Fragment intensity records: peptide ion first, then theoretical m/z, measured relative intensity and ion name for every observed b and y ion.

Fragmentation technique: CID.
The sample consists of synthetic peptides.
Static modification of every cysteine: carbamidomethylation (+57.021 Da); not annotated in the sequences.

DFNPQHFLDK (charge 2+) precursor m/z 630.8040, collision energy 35
1) mz 262.1397, intensity 0.08, ion y2
2) mz 263.1026, intensity 0.08, ion b2
3) mz 375.2238, intensity 0.04, ion y3
4) mz 377.1456, intensity 0.05, ion b3
5) mz 394.2085, intensity 0.01, ion y6 2+
6) mz 442.7349, intensity 0.26, ion y7 2+
7) mz 474.1983, intensity 0.01, ion b4
8) mz 499.7563, intensity 0.32, ion y8 2+
9) mz 500.2378, intensity 0.12, ion b8 2+
10) mz 522.2922, intensity 0.12, ion y4
11) mz 573.2905, intensity 0.57, ion y9 2+
12) mz 602.2569, intensity 0.04, ion b5
13) mz 659.3511, intensity 0.14, ion y5
14) mz 739.3158, intensity 0.07, ion b6
15) mz 787.4097, intensity 0.05, ion y6
16) mz 884.4625, intensity 1.00, ion y7
17) mz 886.3842, intensity 0.08, ion b7
18) mz 998.5054, intensity 0.10, ion y8
19) mz 999.4683, intensity 0.16, ion b8
20) mz 1114.4952, intensity 0.11, ion b9

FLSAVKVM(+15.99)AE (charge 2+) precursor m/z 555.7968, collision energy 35
1) mz 219.0975, intensity 0.07, ion y2
2) mz 261.1598, intensity 0.32, ion b2
3) mz 348.1918, intensity 0.07, ion b3
4) mz 366.1329, intensity 0.03, ion y3
5) mz 373.2340, intensity 0.01, ion b7 2+
6) mz 419.2289, intensity 0.04, ion b4
7) mz 425.7206, intensity 0.05, ion y8 2+
8) mz 446.7517, intensity 0.02, ion b8 2+
9) mz 465.2014, intensity 0.06, ion y4
10) mz 482.2702, intensity 0.09, ion b9 2+
11) mz 518.2973, intensity 0.12, ion b5
12) mz 593.2963, intensity 0.24, ion y5
13) mz 646.3923, intensity 0.04, ion b6
14) mz 692.3647, intensity 0.23, ion y6
15) mz 745.4607, intensity 0.04, ion b7
16) mz 763.4019, intensity 0.12, ion y7
17) mz 850.4339, intensity 1.00, ion y8
18) mz 892.4961, intensity 0.12, ion b8
19) mz 963.5332, intensity 0.07, ion b9

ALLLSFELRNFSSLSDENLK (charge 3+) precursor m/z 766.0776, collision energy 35
1) mz 260.1969, intensity 0.01, ion y2
2) mz 298.2125, intensity 0.09, ion b3
3) mz 374.2398, intensity 0.03, ion y3
4) mz 409.7163, intensity 0.01, ion y7 2+
5) mz 411.2966, intensity 0.07, ion b4
6) mz 453.2324, intensity 0.02, ion y8 2+
7) mz 496.7484, intensity 0.02, ion y9 2+
8) mz 498.3286, intensity 0.06, ion b5
9) mz 503.2824, intensity 0.07, ion y4
10) mz 522.3160, intensity 0.08, ion b9 2+
11) mz 570.2826, intensity 0.03, ion y10 2+
12) mz 579.3375, intensity 0.24, ion b10 2+
13) mz 618.3093, intensity 0.40, ion y5
14) mz 627.3041, intensity 0.04, ion y11 2+
15) mz 645.3970, intensity 0.08, ion b6
16) mz 652.8717, intensity 0.65, ion b11 2+
17) mz 696.3877, intensity 0.49, ion b12 2+
18) mz 705.3414, intensity 1.00, ion y6
19) mz 739.9037, intensity 0.17, ion b13 2+
20) mz 774.4396, intensity 0.07, ion b7
21) mz 796.4457, intensity 0.10, ion b14 2+
22) mz 818.4254, intensity 0.22, ion y7
23) mz 826.4179, intensity 0.10, ion y14 2+
24) mz 839.9618, intensity 0.28, ion b15 2+
25) mz 887.5237, intensity 0.13, ion b8
26) mz 897.4753, intensity 0.08, ion b16 2+
27) mz 899.9521, intensity 0.18, ion y15 2+
28) mz 905.4575, intensity 0.48, ion y8
29) mz 943.4681, intensity 0.50, ion y16 2+
30) mz 961.9965, intensity 0.03, ion b17 2+
31) mz 992.4895, intensity 0.44, ion y9
32) mz 1000.0102, intensity 0.35, ion y17 2+
33) mz 1019.0180, intensity 0.10, ion b18 2+
34) mz 1043.6248, intensity 0.09, ion b9
35) mz 1056.5522, intensity 0.25, ion y18 2+
36) mz 1075.5601, intensity 0.31, ion b19 2+
37) mz 1113.0942, intensity 0.02, ion y19 2+
38) mz 1139.5579, intensity 0.02, ion y10
39) mz 1157.6677, intensity 0.11, ion b10
40) mz 1253.6008, intensity 0.06, ion y11
41) mz 1304.7361, intensity 0.04, ion b11
42) mz 1391.7682, intensity 0.02, ion b12
43) mz 1478.8002, intensity 0.01, ion b13

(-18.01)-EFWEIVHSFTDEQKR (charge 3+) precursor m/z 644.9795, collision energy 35
1) mz 259.1077, intensity 0.02, ion b2
2) mz 280.6612, intensity 0.03, ion y4 2+
3) mz 303.2139, intensity 0.01, ion y2
4) mz 338.1747, intensity 0.02, ion y5 2+
5) mz 388.6985, intensity 0.04, ion y6 2+
6) mz 431.2725, intensity 0.05, ion y3
7) mz 445.1870, intensity 0.28, ion b3
8) mz 462.2327, intensity 0.03, ion y7 2+
9) mz 505.7402, intensity 0.18, ion b8 2+
10) mz 560.3151, intensity 0.12, ion y4
11) mz 574.2296, intensity 1.00, ion b4
12) mz 579.2744, intensity 0.02, ion b9 2+
13) mz 623.8124, intensity 0.94, ion y10 2+
14) mz 629.7982, intensity 0.01, ion b10 2+
15) mz 675.3420, intensity 0.08, ion y5
16) mz 680.3544, intensity 0.84, ion y11 2+
17) mz 687.3137, intensity 0.12, ion b5
18) mz 744.8757, intensity 0.44, ion y12 2+
19) mz 751.8329, intensity 0.02, ion b12 2+
20) mz 776.3897, intensity 0.12, ion y6
21) mz 786.3821, intensity 0.04, ion b6
22) mz 837.9153, intensity 0.24, ion y13 2+
23) mz 879.9097, intensity 0.01, ion b14 2+
24) mz 923.4581, intensity 0.08, ion y7
25) mz 1010.4902, intensity 0.10, ion y8
26) mz 1147.5491, intensity 0.02, ion y9
27) mz 1157.5415, intensity 0.02, ion b9
28) mz 1373.6161, intensity 0.02, ion b11

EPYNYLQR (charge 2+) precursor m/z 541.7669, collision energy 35
1) mz 175.1190, intensity 0.42, ion y1
2) mz 303.1775, intensity 0.83, ion y2
3) mz 416.2616, intensity 1.00, ion y3
4) mz 428.7192, intensity 0.56, ion y6 2+
5) mz 579.3250, intensity 0.53, ion y4
6) mz 693.3679, intensity 0.49, ion y5
7) mz 856.4312, intensity 0.08, ion y6

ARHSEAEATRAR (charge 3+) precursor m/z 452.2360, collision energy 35
1) mz 175.1190, intensity 0.14, ion y1
2) mz 201.6322, intensity 0.06, ion y3 2+
3) mz 226.6219, intensity 0.03, ion b4 2+
4) mz 228.1455, intensity 0.20, ion b2
5) mz 246.1561, intensity 0.09, ion y2
6) mz 287.6746, intensity 0.83, ion y5 2+
7) mz 291.1432, intensity 0.09, ion b5 2+
8) mz 326.6617, intensity 0.14, ion b6 2+
9) mz 352.1959, intensity 0.09, ion y6 2+
10) mz 365.2044, intensity 0.26, ion b3
11) mz 387.7145, intensity 0.71, ion y7 2+
12) mz 391.1830, intensity 0.29, ion b7 2+
13) mz 426.7016, intensity 0.31, ion b8 2+
14) mz 452.2365, intensity 0.03, ion b4
15) mz 477.2254, intensity 0.03, ion b9 2+
16) mz 495.7518, intensity 0.23, ion y9 2+
17) mz 503.3049, intensity 0.09, ion y4
18) mz 555.2759, intensity 0.46, ion b10 2+
19) mz 564.2812, intensity 1.00, ion y10 2+
20) mz 574.3420, intensity 0.09, ion y5
21) mz 581.2791, intensity 0.31, ion b5
22) mz 590.7945, intensity 0.26, ion b11 2+
23) mz 642.3318, intensity 0.03, ion y11 2+
24) mz 652.3162, intensity 0.06, ion b6
25) mz 703.3846, intensity 0.03, ion y6
26) mz 774.4217, intensity 0.06, ion y7
27) mz 781.3588, intensity 0.26, ion b7
28) mz 852.3959, intensity 0.03, ion b8

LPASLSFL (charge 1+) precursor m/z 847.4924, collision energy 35
1) mz 279.1703, intensity 0.08, ion y2
2) mz 282.1812, intensity 0.09, ion b3
3) mz 366.2024, intensity 0.05, ion y3
4) mz 369.2133, intensity 0.46, ion b4
5) mz 479.2864, intensity 0.03, ion y4
6) mz 482.2973, intensity 0.62, ion b5
7) mz 566.3184, intensity 0.19, ion y5
8) mz 569.3293, intensity 0.51, ion b6
9) mz 637.3555, intensity 0.05, ion y6
10) mz 716.3978, intensity 1.00, ion b7
11) mz 734.4083, intensity 0.56, ion y7

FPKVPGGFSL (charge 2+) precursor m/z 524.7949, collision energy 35
1) mz 219.1339, intensity 0.24, ion y2
2) mz 245.1284, intensity 0.04, ion b2
3) mz 366.2024, intensity 0.03, ion y3
4) mz 373.2234, intensity 0.07, ion b3
5) mz 415.7316, intensity 0.15, ion b8 2+
6) mz 451.2607, intensity 0.50, ion y9 2+
7) mz 459.2476, intensity 1.00, ion b9 2+
8) mz 472.2918, intensity 0.51, ion b4
9) mz 480.2453, intensity 0.02, ion y5
10) mz 569.3446, intensity 0.02, ion b5
11) mz 577.2980, intensity 0.54, ion y6
12) mz 626.3661, intensity 0.03, ion b6
13) mz 676.3665, intensity 0.07, ion y7
14) mz 683.3875, intensity 0.07, ion b7
15) mz 804.4614, intensity 0.19, ion y8
16) mz 830.4559, intensity 0.46, ion b8
17) mz 901.5142, intensity 0.05, ion y9
18) mz 917.4880, intensity 0.09, ion b9

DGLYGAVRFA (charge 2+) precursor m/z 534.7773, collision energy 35
1) mz 173.0557, intensity 0.01, ion b2
2) mz 237.1234, intensity 0.18, ion y2
3) mz 286.1397, intensity 0.38, ion b3
4) mz 392.2110, intensity 0.10, ion y7 2+
5) mz 393.2245, intensity 0.35, ion y3
6) mz 416.7192, intensity 0.18, ion b8 2+
7) mz 449.2031, intensity 0.40, ion b4
8) mz 477.2638, intensity 0.05, ion y9 2+
9) mz 490.2534, intensity 0.31, ion b9 2+
10) mz 492.2929, intensity 0.35, ion y4
11) mz 506.2245, intensity 0.11, ion b5
12) mz 563.3300, intensity 0.15, ion y5
13) mz 577.2617, intensity 0.19, ion b6
14) mz 620.3515, intensity 1.00, ion y6
15) mz 676.3301, intensity 0.21, ion b7
16) mz 783.4148, intensity 0.75, ion y7
17) mz 832.4312, intensity 0.41, ion b8
18) mz 979.4996, intensity 0.01, ion b9

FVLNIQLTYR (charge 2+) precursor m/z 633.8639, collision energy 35
1) mz 247.1441, intensity 0.22, ion b2
2) mz 338.1823, intensity 0.17, ion y2
3) mz 360.2282, intensity 0.13, ion b3
4) mz 397.2320, intensity 0.02, ion y6 2+
5) mz 439.2299, intensity 0.20, ion y3
6) mz 474.2711, intensity 0.20, ion b4
7) mz 510.7955, intensity 1.00, ion y8 2+
8) mz 552.3140, intensity 0.28, ion y4
9) mz 560.3297, intensity 0.11, ion y9 2+
10) mz 587.3552, intensity 0.30, ion b5
11) mz 680.3726, intensity 0.85, ion y5
12) mz 715.4138, intensity 0.09, ion b6
13) mz 793.4567, intensity 0.35, ion y6
14) mz 828.4978, intensity 0.09, ion b7
15) mz 907.4996, intensity 0.61, ion y7
16) mz 929.5455, intensity 0.07, ion b8
17) mz 1020.5837, intensity 0.43, ion y8
18) mz 1092.6088, intensity 0.09, ion b9
19) mz 1119.6521, intensity 0.13, ion y9